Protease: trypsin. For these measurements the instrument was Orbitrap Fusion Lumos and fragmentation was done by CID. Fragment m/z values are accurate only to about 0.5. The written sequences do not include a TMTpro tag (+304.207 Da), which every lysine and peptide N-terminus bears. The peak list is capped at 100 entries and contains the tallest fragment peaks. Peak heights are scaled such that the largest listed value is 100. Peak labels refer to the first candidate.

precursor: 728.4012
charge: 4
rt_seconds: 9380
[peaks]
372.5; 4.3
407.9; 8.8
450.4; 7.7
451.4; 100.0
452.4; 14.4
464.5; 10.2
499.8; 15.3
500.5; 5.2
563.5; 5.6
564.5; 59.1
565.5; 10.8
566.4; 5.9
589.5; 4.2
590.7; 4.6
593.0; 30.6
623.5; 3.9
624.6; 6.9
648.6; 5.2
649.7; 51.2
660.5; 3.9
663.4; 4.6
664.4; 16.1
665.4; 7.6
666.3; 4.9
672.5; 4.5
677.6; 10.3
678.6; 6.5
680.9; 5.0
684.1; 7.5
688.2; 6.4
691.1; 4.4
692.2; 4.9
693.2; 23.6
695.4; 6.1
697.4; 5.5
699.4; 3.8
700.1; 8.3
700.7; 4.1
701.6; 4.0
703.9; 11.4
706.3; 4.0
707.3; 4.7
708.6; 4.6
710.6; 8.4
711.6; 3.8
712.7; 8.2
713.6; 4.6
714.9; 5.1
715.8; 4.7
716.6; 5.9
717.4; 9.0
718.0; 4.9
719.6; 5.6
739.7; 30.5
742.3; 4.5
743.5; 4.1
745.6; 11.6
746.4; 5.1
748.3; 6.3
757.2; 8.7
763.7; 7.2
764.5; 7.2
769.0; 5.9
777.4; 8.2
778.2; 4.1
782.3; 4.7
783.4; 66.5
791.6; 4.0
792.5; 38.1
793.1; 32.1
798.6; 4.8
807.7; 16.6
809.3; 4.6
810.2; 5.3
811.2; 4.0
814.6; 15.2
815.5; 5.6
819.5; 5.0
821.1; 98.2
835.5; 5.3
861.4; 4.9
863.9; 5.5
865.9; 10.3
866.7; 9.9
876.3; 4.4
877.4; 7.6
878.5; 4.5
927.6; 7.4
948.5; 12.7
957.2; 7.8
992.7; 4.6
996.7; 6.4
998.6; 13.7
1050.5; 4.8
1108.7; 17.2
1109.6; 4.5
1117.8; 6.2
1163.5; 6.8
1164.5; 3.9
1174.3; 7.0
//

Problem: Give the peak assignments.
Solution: 451.4 -> y1 +K, 564.5 -> y2 +L, 677.6 -> y3 +L, 664.4 -> y9^2, 700.1 -> y10^2 +A, 807.7 -> y12^2 +SQ, 589.5 -> b4, 814.6 -> b7 +PGA, 407.9 -> b7^2, 927.6 -> b8 +I, 464.5 -> b8^2, 998.6 -> b9 +A, 499.8 -> b9^2, 593.0 -> b10^2 +W, 649.7 -> b11^2 +I, 693.2 -> b12^2 +S, 757.2 -> b13^2 +Q, 792.5 -> b14^2 +A, 865.9 -> b15^2 +F, 1108.7 -> b20-H2O^2, 452.4 -> y1 iso1, 565.5 -> y2 iso1, 815.5 -> b7 iso1

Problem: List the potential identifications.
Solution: GLGGPGAIAWISQAFDDDSALLK (99%)

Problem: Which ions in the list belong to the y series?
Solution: y1, y2, y3, y9, y10 and y12.